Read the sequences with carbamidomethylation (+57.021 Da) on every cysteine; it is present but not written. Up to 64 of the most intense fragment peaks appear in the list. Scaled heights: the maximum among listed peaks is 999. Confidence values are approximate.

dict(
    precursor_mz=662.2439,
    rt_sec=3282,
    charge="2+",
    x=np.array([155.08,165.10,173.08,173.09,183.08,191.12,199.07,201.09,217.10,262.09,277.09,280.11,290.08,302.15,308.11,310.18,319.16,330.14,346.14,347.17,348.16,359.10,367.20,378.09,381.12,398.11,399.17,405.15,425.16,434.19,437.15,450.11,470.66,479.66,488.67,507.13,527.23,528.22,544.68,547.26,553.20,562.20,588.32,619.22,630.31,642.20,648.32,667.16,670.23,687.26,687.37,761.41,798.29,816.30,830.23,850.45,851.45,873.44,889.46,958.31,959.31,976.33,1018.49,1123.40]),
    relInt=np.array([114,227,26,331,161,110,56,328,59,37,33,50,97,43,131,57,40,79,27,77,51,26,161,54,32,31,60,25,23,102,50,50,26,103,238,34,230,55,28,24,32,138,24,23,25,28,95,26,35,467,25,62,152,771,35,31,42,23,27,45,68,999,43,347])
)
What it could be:
#1 EAFCECCGYK	confident, 99%
Mods: only the fixed ones | Elemental formula: C54H78N14O19S3 | Precursor mass error: +0.2 ppm | Share of listed intensity explained: 75% | Protein: Uncharacterized protein aq_1324 (aq_1324, O67344) | Protein positions: 34-43 | Residues the ladder does not order: E1-A2, Y9-K10
Marked peaks:
  310.18 y2
  367.20 y3
  527.23 y4
  687.26 y5
  816.30 y6
  976.33 y7
  488.67 y7^2
  1123.40 y8
  562.20 y8^2
  201.09 b2
  348.16 b3
  670.23 y5-17
  798.29 y6-18
  959.31 y7-17
  479.66 y7-18^2
  553.20 y8-18^2
  183.08 b2-18
  330.14 b3-18
  619.22 b5-18
  173.09 a2
  262.09 int(CE-28)
  280.11 int(FC-28)
  290.08 int(CE)
  308.11 int(FC)
  378.09 int(CCG)
  381.12 int(CGY)
  437.15 int(FCE)
  450.11 int(CEC)

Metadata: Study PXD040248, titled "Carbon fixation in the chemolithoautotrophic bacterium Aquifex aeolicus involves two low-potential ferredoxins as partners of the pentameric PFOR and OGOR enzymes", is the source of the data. The sample was sourced from Aquifex aeolicus. Experimental condition: strain: VF5; material: cells; medium: SME mineral medium with thiosulfate under H2/CO2; time: late exponential phase; extract: total protein extract (5% SDS), S-Trap digestion. The digestion used trypsin. Recorded with HCD fragmentation (instrument: Q Exactive).